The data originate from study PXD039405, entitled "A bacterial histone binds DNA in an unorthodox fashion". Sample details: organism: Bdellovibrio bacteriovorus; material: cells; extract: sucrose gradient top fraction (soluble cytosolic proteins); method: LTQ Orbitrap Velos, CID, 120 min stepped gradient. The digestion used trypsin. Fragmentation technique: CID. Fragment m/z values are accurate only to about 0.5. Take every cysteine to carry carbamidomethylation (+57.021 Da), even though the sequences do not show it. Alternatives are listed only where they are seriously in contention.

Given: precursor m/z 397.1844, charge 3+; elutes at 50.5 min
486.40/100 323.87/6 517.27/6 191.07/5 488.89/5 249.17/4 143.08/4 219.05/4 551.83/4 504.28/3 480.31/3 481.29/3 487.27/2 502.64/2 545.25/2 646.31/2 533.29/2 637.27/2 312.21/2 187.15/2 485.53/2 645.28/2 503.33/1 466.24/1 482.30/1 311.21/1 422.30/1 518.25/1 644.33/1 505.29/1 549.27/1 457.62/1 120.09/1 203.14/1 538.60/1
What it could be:
1) SMGADEAHMIK [0.90]
PTMs: none
Formula: C48H80N14O17S2
Mass error: +3.9 ppm
Intensity explained: 62%
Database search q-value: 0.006
Source protein: Alanine--tRNA ligase (alaS, P61698)
Position in protein: 451-461
Neutral mass: 1188.531 Da
Residues whose order the peaks leave open: G3-K11
What each peak is: 191.07 [a(2)], 219.05 [b(2)], 486.40 [y(9)^2], 551.83 [y(10)^2]